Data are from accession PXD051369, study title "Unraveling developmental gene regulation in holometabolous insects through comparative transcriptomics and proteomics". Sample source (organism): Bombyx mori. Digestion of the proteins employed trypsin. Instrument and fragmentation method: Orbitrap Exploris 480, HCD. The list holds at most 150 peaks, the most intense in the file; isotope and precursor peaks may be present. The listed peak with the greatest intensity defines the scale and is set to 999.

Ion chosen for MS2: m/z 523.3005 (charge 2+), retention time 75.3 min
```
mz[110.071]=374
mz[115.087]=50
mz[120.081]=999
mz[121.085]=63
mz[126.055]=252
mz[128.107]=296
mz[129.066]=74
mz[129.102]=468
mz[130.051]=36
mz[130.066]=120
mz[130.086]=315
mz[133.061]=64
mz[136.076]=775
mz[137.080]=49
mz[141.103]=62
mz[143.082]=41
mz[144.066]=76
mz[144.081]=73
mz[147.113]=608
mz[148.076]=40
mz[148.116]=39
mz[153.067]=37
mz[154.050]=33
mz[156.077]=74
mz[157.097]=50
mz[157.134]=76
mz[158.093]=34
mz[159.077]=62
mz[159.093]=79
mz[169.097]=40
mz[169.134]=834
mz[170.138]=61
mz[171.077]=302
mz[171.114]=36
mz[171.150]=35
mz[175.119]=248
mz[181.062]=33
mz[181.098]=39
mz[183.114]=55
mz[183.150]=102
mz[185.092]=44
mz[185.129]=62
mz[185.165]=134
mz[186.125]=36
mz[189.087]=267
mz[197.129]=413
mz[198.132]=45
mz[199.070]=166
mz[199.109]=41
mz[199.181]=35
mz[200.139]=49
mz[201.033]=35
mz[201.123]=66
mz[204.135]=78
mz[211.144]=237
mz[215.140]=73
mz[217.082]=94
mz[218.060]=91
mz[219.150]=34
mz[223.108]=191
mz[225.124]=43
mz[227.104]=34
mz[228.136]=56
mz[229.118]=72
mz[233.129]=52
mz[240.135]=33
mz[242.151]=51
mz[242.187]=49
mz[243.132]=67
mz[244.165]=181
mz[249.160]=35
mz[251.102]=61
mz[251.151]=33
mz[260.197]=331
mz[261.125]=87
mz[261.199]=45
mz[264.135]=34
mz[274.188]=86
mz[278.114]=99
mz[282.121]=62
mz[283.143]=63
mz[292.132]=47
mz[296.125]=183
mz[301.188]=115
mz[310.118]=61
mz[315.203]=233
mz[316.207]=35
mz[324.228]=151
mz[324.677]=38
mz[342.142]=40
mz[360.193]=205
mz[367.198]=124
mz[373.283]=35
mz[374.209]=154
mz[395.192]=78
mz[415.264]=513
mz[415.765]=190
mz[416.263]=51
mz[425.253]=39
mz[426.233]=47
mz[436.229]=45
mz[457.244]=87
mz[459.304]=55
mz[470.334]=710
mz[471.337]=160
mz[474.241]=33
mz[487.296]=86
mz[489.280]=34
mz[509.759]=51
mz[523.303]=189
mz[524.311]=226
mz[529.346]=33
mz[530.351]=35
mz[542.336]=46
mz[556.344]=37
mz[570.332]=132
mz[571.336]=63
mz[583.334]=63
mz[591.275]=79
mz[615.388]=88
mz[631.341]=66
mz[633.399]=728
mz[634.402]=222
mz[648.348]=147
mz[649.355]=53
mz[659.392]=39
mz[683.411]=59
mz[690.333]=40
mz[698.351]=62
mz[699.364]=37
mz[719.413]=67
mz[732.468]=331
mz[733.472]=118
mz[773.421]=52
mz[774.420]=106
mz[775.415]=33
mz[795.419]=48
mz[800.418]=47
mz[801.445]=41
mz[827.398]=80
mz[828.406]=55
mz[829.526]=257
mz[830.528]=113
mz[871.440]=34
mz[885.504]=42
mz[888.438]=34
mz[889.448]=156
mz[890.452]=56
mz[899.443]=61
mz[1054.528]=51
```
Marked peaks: 129.102 y1-H2O+, 130.086 y1-NH3+, 136.076 Y immonium, 137.080 Y immonium iso1, 147.113 y1+, 148.116 y1+ iso1, 189.087 a2+, 199.070 b2-H2O+, 217.082 b2+, 242.187 y2-H2O+, 260.197 y2+, 261.199 y2+ iso1, 296.125 b3-H2O+, 324.228 int PII, 360.193 int PVY, 373.283 y3+, 374.209 int YPI, 395.192 b4-H2O+, 415.264 y7++, 415.765 y7++ iso1, 416.263 y7++ iso2, 457.244 int PVYP, 470.334 y4+, 471.337 y4+ iso1, 487.296 int YPII, 523.303 prec++, 570.332 int PVYPI, 571.336 int PVYPI iso1, 633.399 y5+, 634.402 y5+ iso1, 683.411 int PVYPII, 732.468 y6+, 733.472 y6+ iso1, 829.526 y7+, 830.528 y7+ iso1
Call: ESPVYPIIK
How sure: very high, 99%
Mods: none | Monoisotopic mass: 1044.5855 Da | Precursor mass error: +0.9 ppm | Backbone bonds with an ion: 7 of 8 | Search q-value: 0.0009 | Source protein: Phenylalanine--tRNA ligase beta subunit (FRSB, E0D4V7) | Location: 215-223 | Organism: Bombyx mori | Neutral mass: 1044.586 Da